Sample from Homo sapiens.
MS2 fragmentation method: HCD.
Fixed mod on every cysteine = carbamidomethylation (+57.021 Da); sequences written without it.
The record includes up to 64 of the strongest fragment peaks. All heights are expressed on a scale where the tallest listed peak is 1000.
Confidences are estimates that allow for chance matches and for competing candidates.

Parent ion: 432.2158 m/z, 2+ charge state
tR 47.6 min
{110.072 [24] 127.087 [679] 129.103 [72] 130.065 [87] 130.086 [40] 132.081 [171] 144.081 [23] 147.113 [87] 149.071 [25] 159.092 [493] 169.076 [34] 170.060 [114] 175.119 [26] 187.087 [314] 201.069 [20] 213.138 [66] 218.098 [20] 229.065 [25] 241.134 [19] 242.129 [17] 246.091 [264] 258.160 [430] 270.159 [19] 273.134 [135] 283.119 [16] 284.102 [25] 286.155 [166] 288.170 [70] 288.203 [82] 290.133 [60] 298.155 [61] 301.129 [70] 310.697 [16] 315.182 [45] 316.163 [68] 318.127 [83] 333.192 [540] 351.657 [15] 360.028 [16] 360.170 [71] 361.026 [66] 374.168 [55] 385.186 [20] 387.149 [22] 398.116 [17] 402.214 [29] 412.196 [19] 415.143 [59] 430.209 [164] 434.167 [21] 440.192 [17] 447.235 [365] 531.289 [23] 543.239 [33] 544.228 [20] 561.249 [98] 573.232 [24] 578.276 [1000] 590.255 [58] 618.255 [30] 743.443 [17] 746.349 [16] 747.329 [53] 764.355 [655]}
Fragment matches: y1 at 147.11; y2 at 333.19; y3 at 447.24; y4 at 578.28; y5 at 764.36; b2 at 286.16; y1-H2O at 129.10; y1-NH3 at 130.09; y2-H2O at 315.18; y2-NH3 at 316.16; y3-NH3 at 430.21; y4-NH3 at 561.25; y5-NH3 at 747.33; y5-NH3^2+ at 374.17; a2 at 258.16; internal MN-CO at 218.10; internal MN at 246.09; internal NW-CO at 273.13; internal WM-CO at 290.13; internal NW at 301.13; internal WM at 318.13; imm(W) at 159.09
Peptide: VWMNWK (almost certain, 99%)
Chemical formula: C42H58N10O8S
Precursor mass error: +1.2 ppm
Matched intensity: 66%
Cleavages seen: 5 of 5
Stretches of unproven order: none